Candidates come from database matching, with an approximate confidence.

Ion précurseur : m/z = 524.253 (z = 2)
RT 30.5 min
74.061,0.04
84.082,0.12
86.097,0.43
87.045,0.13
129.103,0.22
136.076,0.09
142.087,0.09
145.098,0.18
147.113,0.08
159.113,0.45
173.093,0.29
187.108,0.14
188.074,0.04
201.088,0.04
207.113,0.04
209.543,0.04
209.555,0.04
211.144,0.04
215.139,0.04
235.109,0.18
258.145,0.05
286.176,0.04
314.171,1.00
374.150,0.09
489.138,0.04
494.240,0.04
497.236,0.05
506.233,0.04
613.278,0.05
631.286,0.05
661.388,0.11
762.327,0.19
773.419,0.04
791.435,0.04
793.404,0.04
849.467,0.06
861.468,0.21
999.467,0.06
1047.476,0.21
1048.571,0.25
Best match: TAIMEKHSM (prob. 99%)
Matched intensity: 28%
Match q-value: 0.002
Source protein: StAR-related lipid transfer protein 13 (STARD13, Q9Y3M8)
Protein positions: 625-633
Marked peaks: 74.06 (a1), 84.08 (Imm-K-NH3), 86.10 (Imm-L/I), 145.10 (a2), 173.09 (b2), 286.18 (b3), 374.15 (y3), 613.28 (y5-H2O), 631.29 (y5), 762.33 (y6), 793.40 (b7-H2O)

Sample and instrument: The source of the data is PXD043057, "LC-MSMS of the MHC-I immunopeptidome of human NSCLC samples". Origin (species): Homo sapiens. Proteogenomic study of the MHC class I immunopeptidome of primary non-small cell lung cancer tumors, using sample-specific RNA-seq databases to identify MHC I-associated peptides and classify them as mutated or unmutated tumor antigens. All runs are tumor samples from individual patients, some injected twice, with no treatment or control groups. Sample conditions: material: lung tumor tissue; clinical group: non-small cell lung carcinoma; extract: MHC class I immunoprecipitation (W6/32), eluted peptides. No protease was used to prepare these peptides. Tandem mass spectra were obtained on orbitrap.